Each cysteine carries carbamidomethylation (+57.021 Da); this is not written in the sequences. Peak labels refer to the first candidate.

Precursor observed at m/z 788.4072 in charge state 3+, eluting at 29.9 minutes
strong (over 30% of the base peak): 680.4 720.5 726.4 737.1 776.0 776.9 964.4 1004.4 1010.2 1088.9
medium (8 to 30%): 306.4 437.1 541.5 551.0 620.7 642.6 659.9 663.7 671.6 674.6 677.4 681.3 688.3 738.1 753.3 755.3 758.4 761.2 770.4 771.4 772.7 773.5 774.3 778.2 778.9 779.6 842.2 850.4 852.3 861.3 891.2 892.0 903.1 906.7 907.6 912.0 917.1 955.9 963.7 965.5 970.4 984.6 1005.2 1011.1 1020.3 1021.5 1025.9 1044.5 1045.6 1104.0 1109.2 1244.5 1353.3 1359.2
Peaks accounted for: 437.1: b4 | 551.0: b5 | 677.4: b12++ | 680.4: y13++ | 737.1: y14++ | 761.2: b14++ or b7-NH3 | 778.2: b7 | 842.2: y8 | 850.4: y16++ | 852.3: b16-H2O++ | 861.3: b16++ | 891.2: b8 | 892.0: b8 M+1 | 906.7: y17++ | 912.0: b17++ | 964.4: y18++ | 1004.4: b9 | 1010.2: y10 | 1011.1: y10 M+1 | 1020.3: y19++ | 1044.5: b20++ | 1088.9: y20++ | 1109.2: b21++ | 1359.2: y13
Candidate sequences:
1. GEHLNLNILPDHPAAETPPAEK [very high]
Mods: none
Molecular formula: C104H163N29O34
Theoretical neutral mass: 2362.1917 Da
Precursor error: +3.4 ppm
Matched intensity: 52%
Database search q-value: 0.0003
Species: Akkermansia muciniphila

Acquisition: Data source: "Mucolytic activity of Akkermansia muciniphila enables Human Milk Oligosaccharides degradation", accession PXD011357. The sample was obtained from Akkermansia muciniphila ATCC BAA-835. Conditions of this sample: strain: Muc T (ATCC BAA-835); material: cells; genotype: wild type; medium: basal medium with 0.5% purified mucin; time: 15 h. Digestion was done with trypsin. Instrument: LTQ Orbitrap, CID. Fragment m/z values are accurate only to about 0.5.